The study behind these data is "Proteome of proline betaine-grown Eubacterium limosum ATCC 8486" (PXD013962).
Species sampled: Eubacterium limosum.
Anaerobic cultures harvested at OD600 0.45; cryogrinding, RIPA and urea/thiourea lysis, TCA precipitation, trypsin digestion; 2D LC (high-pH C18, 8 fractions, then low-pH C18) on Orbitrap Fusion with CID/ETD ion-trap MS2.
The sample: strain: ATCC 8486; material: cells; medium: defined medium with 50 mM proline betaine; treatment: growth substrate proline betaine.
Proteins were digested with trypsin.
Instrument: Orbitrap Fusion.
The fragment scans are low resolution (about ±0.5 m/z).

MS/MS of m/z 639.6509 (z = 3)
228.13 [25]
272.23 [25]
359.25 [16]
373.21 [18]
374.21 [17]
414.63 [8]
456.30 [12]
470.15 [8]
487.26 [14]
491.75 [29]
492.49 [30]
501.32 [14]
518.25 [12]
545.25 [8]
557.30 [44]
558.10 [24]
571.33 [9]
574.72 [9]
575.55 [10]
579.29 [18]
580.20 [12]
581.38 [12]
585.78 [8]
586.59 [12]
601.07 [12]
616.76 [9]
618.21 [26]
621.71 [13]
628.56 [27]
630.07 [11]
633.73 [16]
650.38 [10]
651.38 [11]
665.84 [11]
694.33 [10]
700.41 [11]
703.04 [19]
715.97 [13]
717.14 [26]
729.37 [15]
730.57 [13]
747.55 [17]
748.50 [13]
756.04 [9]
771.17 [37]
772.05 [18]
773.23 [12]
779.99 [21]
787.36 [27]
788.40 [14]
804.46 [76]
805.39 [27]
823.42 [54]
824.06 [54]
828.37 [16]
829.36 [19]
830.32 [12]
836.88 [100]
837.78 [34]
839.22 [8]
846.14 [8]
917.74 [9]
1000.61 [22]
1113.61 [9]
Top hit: VQMPC(cam)LVTALGEMNTPR
ID confidence: 0.99
Formula: C80H137N23O25S3
Calculated monoisotopic mass: 1915.9318 Da
Mass error: -0.5 ppm
Intensity explained: 45%
Bonds covered: 13 of 16
Observed mass: 1915.931 Da
Order taken from the database: V1-Q2, T8-A9, P16-R17
Peaks accounted for:
272.23  y2
373.21  y3
487.26  y4
618.21  y5
747.55  y6
804.46  y7
545.25  y10(2+)
651.38  y12(2+)
779.99  y14(2+)
228.13  b2
359.25  b3
456.30  b4
729.37  b6
828.37  b7
414.63  b7(2+)
1000.61  b9
1113.61  b10
557.30  b10(2+)
650.38  b12(2+)
715.97  b13(2+)
823.42  b15(2+)
787.36  y7-NH3
771.17  y14-H2O(2+)
585.78  b11(2+) or y11-H2O(2+)
788.40  y7-NH3 isotope
805.39  y7 isotope